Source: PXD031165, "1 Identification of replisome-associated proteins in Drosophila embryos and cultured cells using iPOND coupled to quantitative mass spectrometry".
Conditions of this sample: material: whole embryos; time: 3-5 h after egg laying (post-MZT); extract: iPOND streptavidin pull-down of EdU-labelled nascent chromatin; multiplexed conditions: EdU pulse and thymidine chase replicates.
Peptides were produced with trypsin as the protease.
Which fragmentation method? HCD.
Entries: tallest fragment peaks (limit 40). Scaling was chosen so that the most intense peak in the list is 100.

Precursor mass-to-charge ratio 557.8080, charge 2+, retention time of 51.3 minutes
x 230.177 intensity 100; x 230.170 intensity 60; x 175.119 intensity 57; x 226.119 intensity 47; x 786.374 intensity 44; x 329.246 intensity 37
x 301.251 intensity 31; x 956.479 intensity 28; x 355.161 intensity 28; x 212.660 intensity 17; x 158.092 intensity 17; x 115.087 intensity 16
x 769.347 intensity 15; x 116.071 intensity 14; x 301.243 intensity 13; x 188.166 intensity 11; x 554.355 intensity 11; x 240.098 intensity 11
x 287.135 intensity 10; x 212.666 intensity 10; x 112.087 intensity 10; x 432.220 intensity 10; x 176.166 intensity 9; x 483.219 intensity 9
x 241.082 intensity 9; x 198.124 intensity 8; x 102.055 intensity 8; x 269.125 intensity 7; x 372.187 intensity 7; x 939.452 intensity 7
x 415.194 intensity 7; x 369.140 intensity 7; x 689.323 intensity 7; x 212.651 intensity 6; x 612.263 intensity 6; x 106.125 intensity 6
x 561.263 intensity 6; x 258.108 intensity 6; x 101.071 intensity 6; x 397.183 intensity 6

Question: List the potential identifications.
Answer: (tmt)-VPQEQER, 99%

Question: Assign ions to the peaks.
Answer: 101.071 imm. Q | 102.055 imm. E | 112.087 imm. R-NH3 | 158.092 y1-NH3 | 175.119 y1 | 230.170 intact tag | 287.135 y2-NH3 | 301.243 a1 | 355.161 internal PQE | 415.194 y3-NH3 | 432.220 y3 | 483.219 internal PQEQ | 554.355 b3 | 561.263 y4 | 612.263 internal PQEQE | 689.323 y5 | 769.347 y6-NH3 | 786.374 y6

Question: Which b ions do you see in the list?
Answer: b3.

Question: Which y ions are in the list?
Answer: y1, y3, y4, y5 and y6.

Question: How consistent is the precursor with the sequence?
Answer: From the calculated m/z, 557.8063, an error of +3.0 ppm follows.